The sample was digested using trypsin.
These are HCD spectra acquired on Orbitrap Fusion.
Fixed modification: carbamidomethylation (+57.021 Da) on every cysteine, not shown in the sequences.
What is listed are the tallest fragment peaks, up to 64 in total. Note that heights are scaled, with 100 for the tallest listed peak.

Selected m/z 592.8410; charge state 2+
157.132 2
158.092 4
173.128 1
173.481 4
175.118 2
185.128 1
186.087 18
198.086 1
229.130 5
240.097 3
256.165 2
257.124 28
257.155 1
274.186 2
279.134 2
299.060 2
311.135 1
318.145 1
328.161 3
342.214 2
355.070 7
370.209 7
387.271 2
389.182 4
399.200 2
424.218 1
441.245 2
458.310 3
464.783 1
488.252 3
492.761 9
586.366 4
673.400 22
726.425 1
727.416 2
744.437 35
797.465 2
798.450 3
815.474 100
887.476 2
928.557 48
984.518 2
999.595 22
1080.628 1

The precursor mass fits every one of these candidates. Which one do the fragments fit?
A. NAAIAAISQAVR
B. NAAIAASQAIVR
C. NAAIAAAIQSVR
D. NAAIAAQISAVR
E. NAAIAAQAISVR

Result: B, NAAIAASQAIVR. A count of matched b and y ions gives 12 for A, 15 for B, 12 for C, 12 for D and 12 for E.

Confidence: near certain
Labelled peaks: internal AI-CO = 157.132; a2 = 158.092; y1 = 175.118; internal AI = 185.128; b2 = 186.087; a3 = 229.130; b3-NH3 = 240.097; internal AAI = 256.165; b3 = 257.124; y2 = 274.186; a4 = 342.214; b4 = 370.209; y3 = 387.271; b5-NH3 = 424.218; b5 = 441.245; y4 = 458.310; y9++ = 464.783; y5 = 586.366; y6 = 673.400; y7-H2O = 726.425; y7-NH3 = 727.416; y7 = 744.437; y8-H2O = 797.465; y8-NH3 = 798.450; y8 = 815.474; y9 = 928.557; y10 = 999.595